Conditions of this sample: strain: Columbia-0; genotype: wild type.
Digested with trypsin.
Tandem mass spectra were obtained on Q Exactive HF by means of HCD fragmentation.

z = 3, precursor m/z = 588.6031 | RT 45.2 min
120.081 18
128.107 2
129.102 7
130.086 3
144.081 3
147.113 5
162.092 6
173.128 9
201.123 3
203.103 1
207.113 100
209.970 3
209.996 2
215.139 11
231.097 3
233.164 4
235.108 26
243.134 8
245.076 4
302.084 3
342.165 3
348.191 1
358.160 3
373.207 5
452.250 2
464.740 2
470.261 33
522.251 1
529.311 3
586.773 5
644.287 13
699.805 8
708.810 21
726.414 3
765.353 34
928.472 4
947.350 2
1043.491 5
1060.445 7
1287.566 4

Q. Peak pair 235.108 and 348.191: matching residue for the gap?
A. Between the peaks lies a gap of 113.083, matching leucine or isoleucine (L/I), for which the residue mass is 113.084.

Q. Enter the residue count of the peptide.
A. 15 residues long.

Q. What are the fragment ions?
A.
- y1+, 147.113
- y3+, 373.207
- y4+, 470.261
- y6+, 726.414
- y8+, 928.472
- y8++, 464.740
- y9+, 1043.491
- y9++, 522.251
- y10++, 586.773
- y11+, 1287.566
- y11++, 644.287
- y12++, 708.810
- y13++, 765.353
- b2+, 235.108
- b3+, 348.191
- y1-H2O+, 129.102
- y1-NH3+, 130.086
- y4-H2O+, 452.250
- y12-H2O++, 699.805
- a2+, 207.113
- int. LE-CO, 215.139
- int. LE, 243.134
- int. ED, 245.076
- int. LED, 358.160
- imm. F, 120.081

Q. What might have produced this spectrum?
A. SFLEDEDSDKQPPEK - 0.99

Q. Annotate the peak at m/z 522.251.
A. The signal at m/z 522.251 is annotated y9++: the last 9 residues (DSDKQPPEK), charge 2+.

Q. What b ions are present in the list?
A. b2 and b3.

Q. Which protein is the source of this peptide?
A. OCRE domain-containing protein (C24_LOCUS21622, A0A5S9Y2N8), residues 13 to 27 (shared; other genes: 2).

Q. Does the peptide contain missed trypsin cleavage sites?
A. 1, after K10.